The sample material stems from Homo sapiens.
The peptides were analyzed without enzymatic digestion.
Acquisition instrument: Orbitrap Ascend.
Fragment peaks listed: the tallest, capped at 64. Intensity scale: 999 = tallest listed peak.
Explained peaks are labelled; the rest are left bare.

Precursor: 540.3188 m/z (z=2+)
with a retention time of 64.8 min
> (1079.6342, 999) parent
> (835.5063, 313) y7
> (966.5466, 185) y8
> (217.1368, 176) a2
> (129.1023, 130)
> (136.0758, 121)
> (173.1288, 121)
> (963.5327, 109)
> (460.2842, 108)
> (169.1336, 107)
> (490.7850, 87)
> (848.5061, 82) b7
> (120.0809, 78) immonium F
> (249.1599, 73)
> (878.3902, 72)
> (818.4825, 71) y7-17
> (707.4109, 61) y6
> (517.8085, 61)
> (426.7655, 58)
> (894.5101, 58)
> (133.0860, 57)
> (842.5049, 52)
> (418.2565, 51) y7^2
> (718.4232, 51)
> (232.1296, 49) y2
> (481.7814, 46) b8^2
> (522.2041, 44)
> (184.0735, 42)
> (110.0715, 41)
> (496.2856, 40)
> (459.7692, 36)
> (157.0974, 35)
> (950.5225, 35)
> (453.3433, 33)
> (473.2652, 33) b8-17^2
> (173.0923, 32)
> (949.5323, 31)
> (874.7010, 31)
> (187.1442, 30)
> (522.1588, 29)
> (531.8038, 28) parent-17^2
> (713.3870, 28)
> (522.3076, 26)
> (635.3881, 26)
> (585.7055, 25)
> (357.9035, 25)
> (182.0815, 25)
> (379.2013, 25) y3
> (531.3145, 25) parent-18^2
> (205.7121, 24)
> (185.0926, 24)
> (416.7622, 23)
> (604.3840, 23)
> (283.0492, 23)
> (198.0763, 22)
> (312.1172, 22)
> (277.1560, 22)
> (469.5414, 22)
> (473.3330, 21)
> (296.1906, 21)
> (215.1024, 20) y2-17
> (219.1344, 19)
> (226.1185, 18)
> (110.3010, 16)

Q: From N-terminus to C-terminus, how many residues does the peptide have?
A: Residue count: 9.

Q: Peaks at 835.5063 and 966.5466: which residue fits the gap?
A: Spacing 131.0403 -> methionine (M), residue mass 131.0405.

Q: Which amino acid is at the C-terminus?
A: Residue: valine (V).

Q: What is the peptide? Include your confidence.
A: IMKKSIFNV
Est. probability: 99%
Competing matches: none close

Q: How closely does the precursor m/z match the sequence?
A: The calculated m/z comes out at 540.3177, for an error of +2.0 ppm.

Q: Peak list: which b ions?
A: b7 and b8.

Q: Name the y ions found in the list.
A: y2, y3, y6, y7 and y8.

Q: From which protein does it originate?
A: LHFPL tetraspan subfamily member 2 protein (LHFPL2, Q6ZUX7), residues 127 to 135.